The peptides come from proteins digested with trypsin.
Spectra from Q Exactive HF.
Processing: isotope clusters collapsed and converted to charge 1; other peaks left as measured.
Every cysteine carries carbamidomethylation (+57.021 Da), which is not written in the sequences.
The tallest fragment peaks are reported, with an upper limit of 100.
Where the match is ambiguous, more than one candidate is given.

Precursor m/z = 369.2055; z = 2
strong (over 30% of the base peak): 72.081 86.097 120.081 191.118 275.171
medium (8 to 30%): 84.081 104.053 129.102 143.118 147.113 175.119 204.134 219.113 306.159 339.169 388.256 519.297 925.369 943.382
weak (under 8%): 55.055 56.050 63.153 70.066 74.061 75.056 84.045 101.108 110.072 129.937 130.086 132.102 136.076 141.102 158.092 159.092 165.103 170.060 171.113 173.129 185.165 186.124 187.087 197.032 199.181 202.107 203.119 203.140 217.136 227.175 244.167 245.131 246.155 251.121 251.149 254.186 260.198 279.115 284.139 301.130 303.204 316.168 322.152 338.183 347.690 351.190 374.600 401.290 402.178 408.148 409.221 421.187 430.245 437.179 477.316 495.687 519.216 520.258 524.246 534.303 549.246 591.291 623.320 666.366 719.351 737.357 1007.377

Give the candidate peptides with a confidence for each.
{"AFMIAGK": 0.95}

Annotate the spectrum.
84.08,Imm-K-NH3
86.10,Imm-L/I
101.11,Imm-K
104.05,Imm-M
120.08,Imm-F
129.10,y(1)-H2O+
130.09,y(1)-NH3+
147.11,y(1)+
186.12,y(2)-H2O+
191.12,a(2)+
204.13,y(2)+
217.14,MI-CO internal
219.11,b(2)+
245.13,MI internal
251.12,FM-CO internal
275.17,y(3)+
279.12,FM internal
316.17,MIA internal
388.26,y(4)+
519.30,y(5)+
591.29,b(6)+
666.37,y(6)+

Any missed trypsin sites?
No site was missed.

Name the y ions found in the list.
y1, y2, y3, y4, y5 and y6.

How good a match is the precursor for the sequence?
The m/z should be 369.2044 in theory, so the error is +3.1 ppm.